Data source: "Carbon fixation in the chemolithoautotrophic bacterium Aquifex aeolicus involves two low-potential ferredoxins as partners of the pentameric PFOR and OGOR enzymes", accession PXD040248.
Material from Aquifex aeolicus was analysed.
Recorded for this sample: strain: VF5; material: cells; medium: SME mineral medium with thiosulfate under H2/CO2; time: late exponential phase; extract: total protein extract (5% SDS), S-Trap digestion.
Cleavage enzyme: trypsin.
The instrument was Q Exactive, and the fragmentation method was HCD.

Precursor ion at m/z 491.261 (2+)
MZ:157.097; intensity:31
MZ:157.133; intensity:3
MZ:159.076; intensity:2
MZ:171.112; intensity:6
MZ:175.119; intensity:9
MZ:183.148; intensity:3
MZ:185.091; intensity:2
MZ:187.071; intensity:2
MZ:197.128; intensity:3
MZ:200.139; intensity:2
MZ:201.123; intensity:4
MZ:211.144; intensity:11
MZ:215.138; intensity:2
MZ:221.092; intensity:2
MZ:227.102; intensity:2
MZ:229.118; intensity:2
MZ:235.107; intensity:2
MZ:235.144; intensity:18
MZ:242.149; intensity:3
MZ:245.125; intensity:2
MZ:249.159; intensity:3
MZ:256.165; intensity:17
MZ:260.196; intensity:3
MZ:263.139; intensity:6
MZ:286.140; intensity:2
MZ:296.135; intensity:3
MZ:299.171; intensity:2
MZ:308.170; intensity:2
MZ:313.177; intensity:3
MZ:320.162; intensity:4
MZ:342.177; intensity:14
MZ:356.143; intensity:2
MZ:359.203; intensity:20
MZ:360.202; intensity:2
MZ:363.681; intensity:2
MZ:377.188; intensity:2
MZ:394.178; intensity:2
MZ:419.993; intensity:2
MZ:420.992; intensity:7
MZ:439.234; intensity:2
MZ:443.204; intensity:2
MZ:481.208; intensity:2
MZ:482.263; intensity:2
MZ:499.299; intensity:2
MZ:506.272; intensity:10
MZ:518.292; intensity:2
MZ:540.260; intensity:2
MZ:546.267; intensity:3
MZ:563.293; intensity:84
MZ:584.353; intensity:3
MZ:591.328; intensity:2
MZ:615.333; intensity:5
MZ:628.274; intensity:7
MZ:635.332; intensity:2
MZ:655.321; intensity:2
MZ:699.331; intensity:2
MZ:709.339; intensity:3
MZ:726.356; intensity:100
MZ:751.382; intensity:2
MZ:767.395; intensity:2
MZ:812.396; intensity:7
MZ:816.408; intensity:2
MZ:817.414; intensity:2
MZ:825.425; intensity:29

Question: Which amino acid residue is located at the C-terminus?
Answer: R (arginine).

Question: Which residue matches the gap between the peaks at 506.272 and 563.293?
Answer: The gap equals 57.021 and corresponds to glycine (G), which has a residue mass of 57.021.

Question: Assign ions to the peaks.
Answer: y1 +R = 175.119, y3 +PS = 359.203, y4 +F = 506.272, y5 +G = 563.293, y6 +Y = 726.356, y6^2 = 363.681, y7 +V = 825.425, b2 +GV = 157.097, b3 +V = 256.165, y2-NH3 = 245.125, y3-NH3 = 342.177, y5-NH3 = 546.267, internal PS = 185.091, internal YG = 221.092, internal VY-CO = 235.144, internal VY = 263.139, internal VYG = 320.162

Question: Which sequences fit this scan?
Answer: GVVYGFPSR
Posterior probability: 0.99

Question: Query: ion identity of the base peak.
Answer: The ion y6 gives the peak at m/z 726.356; it corresponds to the last 6 residues (YGFPSR), charge 1+.

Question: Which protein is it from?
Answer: Fructose-1,6-bisphosphatase/inositol-1-monophosphatase (suhB, O67791), residues 154 to 162.

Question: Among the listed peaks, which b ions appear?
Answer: b2 and b3.

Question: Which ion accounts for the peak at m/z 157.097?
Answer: m/z 157.097 is identified as b2, representing the first 2 residues (GV), charge 1+.